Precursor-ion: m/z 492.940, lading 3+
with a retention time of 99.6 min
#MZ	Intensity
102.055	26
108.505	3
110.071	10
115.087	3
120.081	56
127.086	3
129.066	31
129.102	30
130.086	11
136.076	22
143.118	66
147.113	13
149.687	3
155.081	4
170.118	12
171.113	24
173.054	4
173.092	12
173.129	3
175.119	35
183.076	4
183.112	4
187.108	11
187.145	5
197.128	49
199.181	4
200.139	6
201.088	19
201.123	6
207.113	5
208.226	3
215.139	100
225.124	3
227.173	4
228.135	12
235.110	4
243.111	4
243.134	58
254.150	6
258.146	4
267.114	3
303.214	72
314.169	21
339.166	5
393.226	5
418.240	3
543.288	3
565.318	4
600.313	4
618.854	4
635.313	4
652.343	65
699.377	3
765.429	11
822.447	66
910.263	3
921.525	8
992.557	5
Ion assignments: 102.055: a1 | 120.081: immonium F | 143.118: internal AV-CO | 171.113: internal AV | 173.092: internal EA-CO | 173.129: internal IS-CO | 175.119: y1 | 183.076: internal EA-H2O | 183.112: internal IS-H2O | 201.088: internal EA | 201.123: internal IS | 207.113: internal SF-CO | 215.139: a2 | 225.124: b2-H2O | 228.135: internal AVG | 235.110: internal SF | 243.134: b2 | 258.146: internal GIS | 303.214: y2 | 314.169: internal LEA | 418.240: y3 | 565.318: y4 | 635.313: y5-NH3 | 652.343: y5 | 765.429: y6 | 822.447: y7 | 921.525: y8 | 992.557: y9
Possible peptides:
1. EILEAVGISFDKR	99%
Elemental formula: C66H109N17O21; Theoretical neutral mass: 1475.7984 Da; Backbone bonds with an ion: 10 of 12; From protein: Small ribosomal subunit protein uS13 (rpsM, P56020); Order not shown by the fragments: E1-I2, L3-E4

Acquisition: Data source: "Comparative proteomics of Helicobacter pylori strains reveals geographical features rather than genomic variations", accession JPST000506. Conditions of this sample: organism: Helicobacter pylori. The digest was prepared with trypsin.